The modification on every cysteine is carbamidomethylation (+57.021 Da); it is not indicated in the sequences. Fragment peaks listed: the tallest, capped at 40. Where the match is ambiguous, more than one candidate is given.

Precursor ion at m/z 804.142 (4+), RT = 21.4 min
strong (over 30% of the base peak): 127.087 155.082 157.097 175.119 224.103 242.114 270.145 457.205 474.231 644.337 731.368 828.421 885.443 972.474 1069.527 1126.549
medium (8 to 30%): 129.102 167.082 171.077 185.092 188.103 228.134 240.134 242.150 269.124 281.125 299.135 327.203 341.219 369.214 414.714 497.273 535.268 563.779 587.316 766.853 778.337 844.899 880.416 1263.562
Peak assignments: 175.119 y1 +R; 474.231 y4 +P(+15.99)GE; 587.316 y5 +L; 644.337 y6 +G; 731.368 y7 +S; 828.421 y8 +P; 414.714 y8 2+; 885.443 y9 +G; 972.474 y10 +S; 1069.527 y11 +P; 535.268 y11 2+; 1126.549 y12 +G; 563.779 y12 2+; 155.082 b2 +GP; 242.114 b3 +S; 299.135 b4 +G; 778.337 b9; 1263.562 b14; 766.853 b17 2+ +P(+15.99)GV; 844.899 b19 2+ +VG; 880.416 b20 2+ +A; 457.205 y4-NH3; 224.103 b3-H2O; 281.125 b4-H2O; 127.087 a2; 129.102 internal-GV-CO; 157.097 internal-GV; 167.082 internal-PS-H2O; 171.077 internal-P(+15.99)G; 185.092 internal-PS; 228.134 internal-VGA; 270.145 internal-P(+15.99)GV; 327.203 internal-VVGA; 369.214 internal-P(+15.99)GVV; 497.273 internal-P(+15.99)GVVGA
Matches:
#1 GPSGPP(+15.99)GPDGNKGEP(+15.99)GVVGAVGTAGPSGPSGLP(+15.99)GER | 0.60

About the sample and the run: The biological material was derived from Homo sapiens. Sample details: material: anterior tibialis tendon; extract: fascicle (laser capture). Proteins were subjected to digestion with trypsin. Which instrument? Q Exactive.